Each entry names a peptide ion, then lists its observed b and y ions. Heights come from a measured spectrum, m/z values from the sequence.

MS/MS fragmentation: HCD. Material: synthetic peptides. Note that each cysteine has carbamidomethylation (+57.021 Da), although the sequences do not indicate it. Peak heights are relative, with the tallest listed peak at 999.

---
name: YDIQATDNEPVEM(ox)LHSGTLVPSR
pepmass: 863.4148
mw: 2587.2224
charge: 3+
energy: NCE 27
mz_values: [175.119, 262.151, 279.098, 286.182, 359.204, 392.182, 458.272, 477.262, 520.240, 533.804, 571.356, 591.277, 607.322, 671.843, 692.325, 729.425, 769.903, 807.352, 816.457, 834.425, 891.446, 921.395, 948.960, 953.516, 999.483, 1035.002, 1050.438, 1066.600, 1099.031, 1155.573, 1213.087, 1213.636, 1342.678, 1538.800]
intensity_values: [20, 20, 410, 10, 589, 250, 90, 40, 210, 30, 30, 240, 60, 120, 40, 100, 999, 30, 210, 150, 290, 10, 410, 140, 889, 879, 60, 40, 200, 30, 20, 60, 40, 70]
ion: ["y1", "y2", "b2", "y5²⁺", "y3", "b3", "y4", "y9²⁺", "b4", "y10²⁺", "y5", "b5", "y11²⁺", "y12²⁺", "b6", "y7", "y14²⁺", "b7", "y8", "y15²⁺", "y16²⁺", "b8", "y17²⁺", "y9", "y18²⁺", "y19²⁺", "b9", "y10", "y20²⁺", "y21²⁺", "y22²⁺", "y11", "y12", "y14"]

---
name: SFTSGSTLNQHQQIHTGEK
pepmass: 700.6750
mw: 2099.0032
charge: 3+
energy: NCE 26
mz_values: [235.108, 333.177, 336.155, 434.225, 539.275, 571.283, 660.326, 716.868, 767.392, 810.908, 812.426, 839.419, 882.935, 933.459, 940.485, 1077.544]
intensity_values: [210, 10, 70, 30, 10, 30, 50, 70, 90, 130, 10, 370, 569, 999, 10, 10]
ion: ["b2", "y3", "b3", "y4", "y9²⁺", "y5", "y11²⁺", "y12²⁺", "y13²⁺", "y14²⁺", "y7", "y15²⁺", "y16²⁺", "y17²⁺", "y8", "y9"]

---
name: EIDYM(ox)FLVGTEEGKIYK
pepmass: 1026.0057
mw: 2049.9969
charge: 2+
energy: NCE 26
mz_values: [147.113, 243.134, 310.176, 358.161, 423.260, 521.224, 551.355, 608.377, 668.260, 692.380, 737.419, 765.897, 815.328, 847.429, 866.462, 904.942, 928.412, 961.484, 967.509, 1024.531, 1027.480, 1123.599, 1236.683, 1383.752, 1530.787]
intensity_values: [60, 20, 170, 90, 90, 60, 20, 80, 110, 10, 80, 60, 150, 220, 90, 190, 130, 20, 90, 999, 140, 490, 220, 220, 50]
ion: ["y1", "b2", "y2", "b3", "y3", "b4", "y4", "y5", "b5", "y12²⁺", "y6", "y13²⁺", "b6", "y14²⁺", "y7", "y15²⁺", "b7", "y16²⁺", "y8", "y9", "b8", "y10", "y11", "y12", "y13"]

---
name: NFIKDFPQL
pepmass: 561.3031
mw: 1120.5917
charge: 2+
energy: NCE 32
mz_values: [132.102, 260.160, 262.119, 357.213, 375.203, 431.727, 503.298, 504.282, 618.325, 619.309, 747.404, 765.393, 860.488, 862.446, 990.504, 1007.556]
intensity_values: [310, 150, 739, 939, 390, 40, 20, 380, 290, 100, 450, 999, 669, 110, 90, 40]
ion: ["y1", "y2", "b2", "y3", "b3", "b7²⁺", "b4", "y4", "b5", "y5", "y6", "b6", "y7", "b7", "b8", "y8"]

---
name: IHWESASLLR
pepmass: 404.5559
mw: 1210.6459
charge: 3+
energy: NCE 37
mz_values: [175.119, 251.150, 288.203, 401.287, 437.230, 488.319, 559.356, 566.272, 646.388, 653.304]
intensity_values: [769, 899, 759, 410, 360, 999, 150, 90, 30, 40]
ion: ["y1", "b2", "y2", "y3", "b3", "y4", "y5", "b4", "y6", "b5"]

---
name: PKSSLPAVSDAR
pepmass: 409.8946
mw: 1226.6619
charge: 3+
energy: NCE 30
mz_values: [175.119, 226.155, 246.156, 274.145, 305.682, 313.187, 358.190, 361.183, 400.219, 448.215, 513.303, 547.283, 565.812, 618.321, 681.393, 715.373]
intensity_values: [110, 110, 999, 10, 40, 10, 190, 150, 30, 809, 190, 569, 30, 450, 270, 140]
ion: ["y1", "b2", "y2", "y5²⁺", "b6²⁺", "b3", "y7²⁺", "y3", "b4", "y4", "b5", "y5", "y11²⁺", "y6", "b7", "y7"]

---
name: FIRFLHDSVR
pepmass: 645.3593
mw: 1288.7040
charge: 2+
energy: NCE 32
mz_values: [175.119, 261.160, 274.187, 307.156, 361.219, 407.740, 417.261, 465.253, 476.246, 508.769, 515.283, 558.303, 571.825, 677.413, 726.389, 814.472, 873.458, 929.499, 1016.531, 1115.600]
intensity_values: [779, 90, 40, 20, 999, 30, 140, 130, 80, 220, 60, 80, 40, 80, 120, 70, 280, 709, 70, 160]
ion: ["y1", "b2", "y2", "y5²⁺", "y3", "b6²⁺", "b3", "b7²⁺", "y4", "b8²⁺", "y8²⁺", "b9²⁺", "y9²⁺", "b5", "y6", "b6", "y7", "b7", "b8", "b9"]

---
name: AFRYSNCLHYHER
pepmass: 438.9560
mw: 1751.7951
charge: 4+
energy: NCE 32
mz_values: [175.119, 219.113, 221.114, 269.642, 302.646, 304.162, 371.175, 375.214, 427.717, 441.220, 507.732, 512.237, 538.277, 561.260, 564.754, 604.284, 608.270, 625.309, 689.802, 739.352, 741.343, 854.427]
intensity_values: [340, 30, 80, 20, 40, 220, 679, 160, 130, 569, 180, 370, 30, 909, 100, 999, 40, 110, 90, 110, 669, 100]
ion: ["y1", "b2", "y3²⁺", "b4²⁺", "y4²⁺", "y2", "y5²⁺", "b3", "y6²⁺", "y3", "y7²⁺", "y11³⁺", "b4", "y12³⁺", "y8²⁺", "y4", "y9²⁺", "b5", "y10²⁺", "b6", "y5", "y6"]

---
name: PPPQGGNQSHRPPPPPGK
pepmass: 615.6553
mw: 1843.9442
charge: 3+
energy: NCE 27
mz_values: [147.113, 195.113, 301.187, 398.240, 495.293, 578.784, 675.837, 689.398, 713.371, 724.363, 772.889, 825.927, 849.927, 863.401, 874.453, 1650.846]
intensity_values: [82, 122, 82, 102, 82, 224, 102, 204, 143, 143, 82, 999, 102, 61, 245, 41]
ion: ["y1", "b2", "y3", "y4", "y5", "b11²⁺", "b13²⁺", "y7", "y14²⁺", "b14²⁺", "b15²⁺", "y16²⁺", "b17²⁺", "b9", "y17²⁺", "y16"]

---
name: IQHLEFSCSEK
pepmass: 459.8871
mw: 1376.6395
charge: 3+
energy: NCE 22
mz_values: [147.113, 242.150, 246.650, 262.113, 276.155, 305.629, 311.171, 363.187, 379.163, 379.209, 384.706, 428.222, 492.293, 500.226, 523.218, 568.756, 610.250, 621.336, 632.785, 757.319, 768.404, 886.361, 999.445]
intensity_values: [123, 55, 68, 68, 41, 233, 753, 219, 410, 315, 192, 123, 96, 55, 534, 356, 999, 534, 958, 835, 164, 178, 68]
ion: ["y1", "b2", "b4²⁺", "y4²⁺", "y2", "y5²⁺", "b5²⁺", "y3", "y6²⁺", "b3", "b6²⁺", "b7²⁺", "b4", "y8²⁺", "y4", "y9²⁺", "y5", "b5", "y10²⁺", "y6", "b6", "y7", "y8"]

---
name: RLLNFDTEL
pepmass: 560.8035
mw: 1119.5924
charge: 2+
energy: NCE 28
mz_values: [132.102, 261.145, 270.192, 362.192, 380.211, 383.277, 430.735, 477.219, 495.256, 497.319, 644.388, 759.415, 851.415, 860.462, 989.505]
intensity_values: [539, 110, 110, 50, 30, 210, 150, 20, 10, 330, 430, 799, 20, 699, 999]
ion: ["y1", "y2", "b2", "y3", "b6²⁺", "b3", "b7²⁺", "y4", "b8²⁺", "b4", "b5", "b6", "y7", "b7", "b8"]